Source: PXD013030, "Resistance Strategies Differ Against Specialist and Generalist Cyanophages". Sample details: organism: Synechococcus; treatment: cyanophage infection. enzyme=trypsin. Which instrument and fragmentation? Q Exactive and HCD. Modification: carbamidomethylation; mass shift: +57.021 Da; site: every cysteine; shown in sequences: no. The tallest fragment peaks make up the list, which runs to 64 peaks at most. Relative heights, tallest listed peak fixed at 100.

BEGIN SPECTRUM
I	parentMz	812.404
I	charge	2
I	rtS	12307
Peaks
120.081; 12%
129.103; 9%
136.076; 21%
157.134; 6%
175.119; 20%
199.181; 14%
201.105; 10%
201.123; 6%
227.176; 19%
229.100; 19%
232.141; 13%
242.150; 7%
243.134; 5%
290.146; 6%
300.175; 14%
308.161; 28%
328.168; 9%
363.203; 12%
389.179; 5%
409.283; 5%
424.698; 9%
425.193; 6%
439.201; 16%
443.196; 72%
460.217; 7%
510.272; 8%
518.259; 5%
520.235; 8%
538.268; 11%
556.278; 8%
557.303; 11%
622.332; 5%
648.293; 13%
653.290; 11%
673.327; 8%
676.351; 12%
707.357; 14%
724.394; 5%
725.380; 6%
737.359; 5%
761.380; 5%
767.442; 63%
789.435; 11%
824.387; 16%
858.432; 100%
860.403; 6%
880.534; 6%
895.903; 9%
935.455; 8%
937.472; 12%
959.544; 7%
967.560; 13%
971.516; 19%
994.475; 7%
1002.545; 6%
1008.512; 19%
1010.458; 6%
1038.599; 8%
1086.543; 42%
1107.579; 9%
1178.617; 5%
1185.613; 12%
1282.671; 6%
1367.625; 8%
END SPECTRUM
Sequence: (-17.03)-QVPMVDLPLGATEDR (99%)
Molecular formula: C70H114N18O24S | Calculated mass: 1622.7974 Da | Intensity explained: 46% | Backbone bonds with an ion: 11 of 14 | Residues whose order the peaks leave open: Q1-V2, G10-A11, T12-E13
Identified fragments:
ion	m/z
y(1)+	175.12
internal LGA	242.15
y(2)+	290.15
b(3)+	308.16
internal VPM	328.17
b(4)+	439.20
internal PMVD	443.20
a(5)+	510.27
y(4)+	520.24
b(5)+	538.27
internal PMVDL	556.28
y(6)+	648.29
b(6)+	653.29
y(13)++	707.36
y(7)+	761.38
y(8)+	858.43
y(9)+	971.52
y(10)+	1086.54
y(11)+	1185.61
Likely also present: LLLDEASIPLPLDGR (2+), giving b(2)+ 227.18, y(2)+ 232.14, y(5)+ 557.30, y(7)+ 767.44, y(9)+ 967.56, y(10)+ 1038.60, y(12)+ 1282.67